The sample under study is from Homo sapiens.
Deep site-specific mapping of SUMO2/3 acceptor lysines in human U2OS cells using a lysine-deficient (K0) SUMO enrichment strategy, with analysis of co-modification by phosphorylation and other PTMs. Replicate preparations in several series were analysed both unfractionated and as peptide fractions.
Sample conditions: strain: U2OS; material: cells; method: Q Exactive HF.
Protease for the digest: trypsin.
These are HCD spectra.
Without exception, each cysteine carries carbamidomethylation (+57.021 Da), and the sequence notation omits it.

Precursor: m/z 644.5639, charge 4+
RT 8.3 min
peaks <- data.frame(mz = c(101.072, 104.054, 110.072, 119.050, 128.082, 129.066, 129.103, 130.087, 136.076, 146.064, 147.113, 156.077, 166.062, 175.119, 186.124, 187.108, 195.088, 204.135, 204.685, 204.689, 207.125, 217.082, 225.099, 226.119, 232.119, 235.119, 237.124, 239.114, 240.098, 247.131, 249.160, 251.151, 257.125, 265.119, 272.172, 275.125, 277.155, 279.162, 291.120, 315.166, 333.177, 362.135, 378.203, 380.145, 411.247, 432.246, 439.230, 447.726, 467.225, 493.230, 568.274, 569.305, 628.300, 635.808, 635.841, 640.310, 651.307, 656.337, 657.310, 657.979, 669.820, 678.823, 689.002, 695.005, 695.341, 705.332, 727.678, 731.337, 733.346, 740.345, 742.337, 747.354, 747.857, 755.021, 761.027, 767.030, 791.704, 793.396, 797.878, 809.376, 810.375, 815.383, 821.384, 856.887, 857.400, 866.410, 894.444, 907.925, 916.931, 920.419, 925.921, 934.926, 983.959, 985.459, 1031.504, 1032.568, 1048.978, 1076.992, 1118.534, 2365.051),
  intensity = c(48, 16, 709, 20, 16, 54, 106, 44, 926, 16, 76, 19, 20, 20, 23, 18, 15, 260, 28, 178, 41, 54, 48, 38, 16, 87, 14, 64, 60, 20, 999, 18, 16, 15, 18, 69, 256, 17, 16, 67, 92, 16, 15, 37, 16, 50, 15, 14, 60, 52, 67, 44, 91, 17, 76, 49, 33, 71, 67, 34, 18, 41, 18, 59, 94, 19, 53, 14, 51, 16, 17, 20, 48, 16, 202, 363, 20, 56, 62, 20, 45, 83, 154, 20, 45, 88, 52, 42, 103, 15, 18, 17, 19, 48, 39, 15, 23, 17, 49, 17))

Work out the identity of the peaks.
110.072 (imm(H)), 129.103 (y1-H2O), 130.087 (y1-NH3), 136.076 (imm(Y)), 147.113 (y1), 186.124 (y2-H2O), 187.108 (y2-NH3), 204.135 (y2), 217.082 (TD internal), 225.099 (HS internal), 237.124 (YT-CO internal), 239.114 (HT internal), 249.160 (a2), 251.151 (IH internal), 265.119 (YT internal), 277.155 (b2), 315.166 (y3-H2O), 333.177 (y3), 362.135 (YTD-H2O internal), 378.203 (b3), 380.145 (YTD internal), 432.246 (y4), 447.726 (y8 2+), 467.225 (TDIH internal), 493.230 (b4), 569.305 (y5), 628.300 (y11 2+), 640.310 (precursor-NH3 4+), 656.337 (y6), 657.310 (y17 3+), 669.820 (y12-H2O 2+), 678.823 (y12 2+), 695.005 (y18 3+), 695.341 (y18 3+ isotope), 733.346 (y19 3+), 747.354 (y13 2+), 767.030 (y20 3+), 793.396 (y7), 797.878 (y14 2+), 810.375 (b21 3+), 821.384 (y21 3+), 857.400 (y15-H2O 2+), 866.410 (y15 2+), 894.444 (y8), 907.925 (y16-H2O 2+), 916.931 (y16 2+), 985.459 (y17 2+), 1031.504 (y9), 1118.534 (y10)

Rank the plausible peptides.
LYTDIHTHTHTHSHTHSHVEGK
P(correct): 99%

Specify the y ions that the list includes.
y1, y2, y3, y4, y5, y6, y7, y8, y9, y10, y11, y12, y13, y14, y15, y16, y17, y18, y19, y20 and y21.